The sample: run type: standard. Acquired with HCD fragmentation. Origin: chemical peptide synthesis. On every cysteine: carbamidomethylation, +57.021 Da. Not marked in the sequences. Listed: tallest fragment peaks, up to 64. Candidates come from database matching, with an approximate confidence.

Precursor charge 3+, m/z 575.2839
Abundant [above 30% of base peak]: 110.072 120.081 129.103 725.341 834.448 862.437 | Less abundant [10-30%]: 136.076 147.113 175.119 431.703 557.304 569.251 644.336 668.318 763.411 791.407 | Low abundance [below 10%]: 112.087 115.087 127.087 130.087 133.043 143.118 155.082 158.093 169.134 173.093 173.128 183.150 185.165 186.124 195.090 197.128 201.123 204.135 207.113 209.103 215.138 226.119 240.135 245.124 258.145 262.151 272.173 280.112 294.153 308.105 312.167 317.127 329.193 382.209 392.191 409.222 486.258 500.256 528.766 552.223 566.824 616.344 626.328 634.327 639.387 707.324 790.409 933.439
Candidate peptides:
#1 ATRVESFAHGVCFSR | high, 99%
Mods: only the fixed ones
Formula: C74H114N24O22S
Monoisotopic mass: 1722.8260 Da
Matched intensity: 74%
Cleavages seen: 12 of 14
Observed mass: 1722.830 Da
Order taken from the database: A1-T2, V4-E5
Fragment matches: y1 (175.119) | y2 (262.151) | y3 (409.222) | y4 (569.251) | y5 (668.318) | y6 (725.341) | y7++ (431.703) | y8 (933.439) | b2 (173.093) | b3 (329.193) | b5 (557.304) | b6 (644.336) | b7 (791.407) | b8 (862.437) | b9++ (500.256) | b10++ (528.766) | y1-NH3 (158.093) | y2-NH3 (245.124) | y3-NH3 (392.191) | y4-NH3 (552.223) | y6-H2O (707.324) | b2-H2O (155.082) | b3-NH3 (312.167) | b6-H2O (626.328) | a6 (616.344) | a7 (763.411) | a8 (834.448) | int(HG) (195.090) | int(AH) (209.103) | int(CF-CO) (280.112) | int(CF) (308.105) | int(GVC) (317.127) | imm(H) (110.072) | imm(R-NH3) (112.087) | imm(F) (120.081) | imm(C(cam)) (133.043)